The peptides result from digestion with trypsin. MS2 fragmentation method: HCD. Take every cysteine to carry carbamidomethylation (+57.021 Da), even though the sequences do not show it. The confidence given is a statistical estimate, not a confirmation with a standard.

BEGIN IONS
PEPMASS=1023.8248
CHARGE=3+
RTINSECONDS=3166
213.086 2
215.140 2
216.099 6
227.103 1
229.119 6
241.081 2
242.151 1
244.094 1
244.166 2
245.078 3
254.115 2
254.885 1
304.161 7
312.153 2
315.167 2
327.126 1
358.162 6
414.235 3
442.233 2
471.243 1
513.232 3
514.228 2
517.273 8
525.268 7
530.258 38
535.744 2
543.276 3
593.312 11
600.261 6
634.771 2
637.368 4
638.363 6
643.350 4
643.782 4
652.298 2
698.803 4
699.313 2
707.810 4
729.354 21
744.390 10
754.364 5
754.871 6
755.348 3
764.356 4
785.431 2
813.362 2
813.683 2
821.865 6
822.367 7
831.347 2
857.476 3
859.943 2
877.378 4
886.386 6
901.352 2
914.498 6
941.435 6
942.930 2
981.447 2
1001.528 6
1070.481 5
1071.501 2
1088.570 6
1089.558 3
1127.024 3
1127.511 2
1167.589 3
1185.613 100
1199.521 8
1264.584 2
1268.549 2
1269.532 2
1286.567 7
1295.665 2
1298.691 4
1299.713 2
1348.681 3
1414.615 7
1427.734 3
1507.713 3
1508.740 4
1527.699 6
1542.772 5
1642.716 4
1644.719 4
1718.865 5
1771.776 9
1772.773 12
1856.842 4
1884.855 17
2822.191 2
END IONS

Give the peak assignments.
y2 +ER at 304.161, y4 +PE at 530.258, y5 +I at 643.350, y6 +T at 744.390, y7 +L at 857.476, y8 +G at 914.498, y9 +S at 1001.528, y10 +S at 1088.570, y11 +P at 1185.613, y11^2+ at 593.312, y12 +I at 1298.691, y13 +E at 1427.734, y14 +D at 1542.772, b5 at 517.273, b7 +PD at 729.354, b9 +PD at 941.435, b10 +E at 1070.481, b10^2+ at 535.744, b11 +E at 1199.521, b11^2+ at 600.261, b12 +S at 1286.567, b12^2+ at 643.782, b13 +Q at 1414.615, b13^2+ at 707.810, b14 +L at 1527.699, b14^2+ at 764.356, b15 +D at 1642.716, b15^2+ at 821.865, b16 +E at 1771.776, b16^2+ at 886.386, b17 +I at 1884.855, b17^2+ at 942.930, y4-17 at 513.232, b3-18 at 244.094, b12-18 at 1268.549, b12-17 at 1269.532, b12-18^2+ at 634.771, b13-18^2+ at 698.803, b14-18^2+ at 755.348, b15-17^2+ at 813.362, b16-18^2+ at 877.378, internal-PD at 213.086, internal-LT at 215.140, internal-SQ at 216.099, internal-PE at 227.103, internal-LD at 229.119, internal-QL at 242.151, internal-DE at 245.078, internal-LDE at 358.162, internal-PSSGL at 442.233, internal-LDEI at 471.243, internal-PSSGLT at 543.276, b15^2+ isotope at 822.367, b16 isotope at 1772.773

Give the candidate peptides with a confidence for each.
SSSVRPDPDEESQLDEIPSSGLTIPEER
Confidence: 0.99

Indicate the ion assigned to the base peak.
mz=1185.613; ion=y11; description=the last 11 residues (PSSGLTIPEER), charge 1+

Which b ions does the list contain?
b5, b7, b9, b10, b11, b12, b13, b14, b15, b16 and b17.

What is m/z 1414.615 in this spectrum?
Peak at m/z 1414.615, assigned b13: the first 13 residues (SSSVRPDPDEESQ), charge 1+.

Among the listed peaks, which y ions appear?
y2, y4, y5, y6, y7, y8, y9, y10, y11, y12, y13 and y14.